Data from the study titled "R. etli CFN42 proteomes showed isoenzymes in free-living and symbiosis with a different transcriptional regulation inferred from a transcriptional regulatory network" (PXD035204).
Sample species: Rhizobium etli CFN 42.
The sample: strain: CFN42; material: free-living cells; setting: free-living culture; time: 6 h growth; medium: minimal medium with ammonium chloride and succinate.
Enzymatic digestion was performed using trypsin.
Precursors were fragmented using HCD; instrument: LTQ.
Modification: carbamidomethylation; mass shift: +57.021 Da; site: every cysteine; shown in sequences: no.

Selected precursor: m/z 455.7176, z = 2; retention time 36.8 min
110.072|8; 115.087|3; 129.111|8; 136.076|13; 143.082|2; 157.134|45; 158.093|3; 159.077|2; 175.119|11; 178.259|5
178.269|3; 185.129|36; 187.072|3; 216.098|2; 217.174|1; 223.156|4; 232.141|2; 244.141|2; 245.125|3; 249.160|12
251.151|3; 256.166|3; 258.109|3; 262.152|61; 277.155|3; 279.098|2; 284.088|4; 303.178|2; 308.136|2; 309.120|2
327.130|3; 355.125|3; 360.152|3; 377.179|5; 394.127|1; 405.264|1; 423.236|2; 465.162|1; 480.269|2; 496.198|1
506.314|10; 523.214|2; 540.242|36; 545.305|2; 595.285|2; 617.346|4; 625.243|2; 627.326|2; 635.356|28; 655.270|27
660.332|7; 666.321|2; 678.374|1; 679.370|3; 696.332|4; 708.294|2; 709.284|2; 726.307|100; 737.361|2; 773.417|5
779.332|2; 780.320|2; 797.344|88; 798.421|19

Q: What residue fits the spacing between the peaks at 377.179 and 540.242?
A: Spacing 163.063 -> tyrosine (Y), residue mass 163.063.

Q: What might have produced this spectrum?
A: IAADYDSR (very high, 99%)

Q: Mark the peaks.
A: y6 (726.31), y7 (797.34), y2 (262.15), a2 (157.13), b2 (185.13), y4 (540.24), y5 (655.27), imm Y (136.08), y1 (175.12), y3 (377.18), y1-NH3 (158.09), internal AA-CO (115.09), internal AAD (258.11), y2-NH3 (245.13), y3-NH3 (360.15), internal AD (187.07), b3 (256.17), internal AA (143.08), y6-H2O (708.29), internal AD-CO (159.08), internal DY (279.10), y7-H2O (779.33), y6-NH3 (709.28), y2-H2O (244.14), y7-NH3 (780.32), y4-NH3 (523.21), internal ADYD (465.16), internal DYD (394.13)